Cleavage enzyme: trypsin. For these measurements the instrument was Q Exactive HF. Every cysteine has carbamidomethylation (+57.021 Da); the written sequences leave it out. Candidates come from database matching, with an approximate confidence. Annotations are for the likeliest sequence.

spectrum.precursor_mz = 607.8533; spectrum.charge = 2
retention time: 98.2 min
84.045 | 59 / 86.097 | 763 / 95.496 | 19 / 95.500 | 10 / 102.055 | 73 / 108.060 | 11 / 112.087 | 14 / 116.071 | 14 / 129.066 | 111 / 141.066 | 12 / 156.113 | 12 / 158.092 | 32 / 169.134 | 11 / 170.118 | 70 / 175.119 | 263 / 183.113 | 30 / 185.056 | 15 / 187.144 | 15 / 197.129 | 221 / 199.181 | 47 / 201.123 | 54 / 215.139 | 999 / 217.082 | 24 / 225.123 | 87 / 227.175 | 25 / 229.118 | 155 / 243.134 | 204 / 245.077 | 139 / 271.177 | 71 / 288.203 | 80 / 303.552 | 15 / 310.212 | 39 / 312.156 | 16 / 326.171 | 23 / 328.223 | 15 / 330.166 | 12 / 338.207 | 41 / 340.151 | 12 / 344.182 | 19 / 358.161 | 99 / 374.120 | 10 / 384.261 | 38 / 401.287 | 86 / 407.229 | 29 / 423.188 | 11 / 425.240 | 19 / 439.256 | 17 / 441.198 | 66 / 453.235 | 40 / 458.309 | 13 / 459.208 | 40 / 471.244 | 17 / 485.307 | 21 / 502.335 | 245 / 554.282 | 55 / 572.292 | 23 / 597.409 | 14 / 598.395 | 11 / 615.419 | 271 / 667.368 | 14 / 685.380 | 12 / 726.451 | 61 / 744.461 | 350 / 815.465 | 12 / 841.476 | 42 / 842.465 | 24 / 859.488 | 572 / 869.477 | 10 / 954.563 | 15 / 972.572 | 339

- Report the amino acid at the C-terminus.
  Residue: arginine (R).

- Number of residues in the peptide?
  The peptide is 10 residues long.

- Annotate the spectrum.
  - y_1, 175.119
- y_2, 288.203
- y_3, 401.287
- y_4, 502.335
- y_5, 615.419
- y_6, 744.461
- y_7, 859.488
- y_8, 972.572
- b_2, 243.134
- b_4, 471.244
- y_1-NH3, 158.092
- y_2-NH3, 271.177
- y_3-NH3, 384.261
- y_4-NH3, 485.307
- y_5-H2O, 597.409
- y_5-NH3, 598.395
- y_6-H2O, 726.451
- y_7-H2O, 841.476
- y_7-NH3, 842.465
- y_8-H2O, 954.563
- b_2-H2O, 225.123
- b_3-H2O, 338.207
- b_4-H2O, 453.235
- a_1, 102.055
- a_2, 215.139
- a_3, 328.223
- internal II-CO, 199.181
- internal ID-CO, 201.123
- internal DE-CO, 217.082
- internal II, 227.175
- internal ID, 229.118
- internal DE, 245.077
- internal ELT-H2O, 326.171
- internal IDE-H2O, 340.151
- internal ELT, 344.182
- internal IDE, 358.161
- internal DELT, 459.208
- imm. E-H2O, 84.045
- imm. L/I, 86.097
- imm. R-NH3, 112.087

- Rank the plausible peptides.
  1. EIIDELTLLR	0.99

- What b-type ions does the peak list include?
  b2 and b4.

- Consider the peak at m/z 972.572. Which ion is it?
  That peak, m/z 972.572, is y_8: the last 8 residues (IDELTLLR), charge 1+.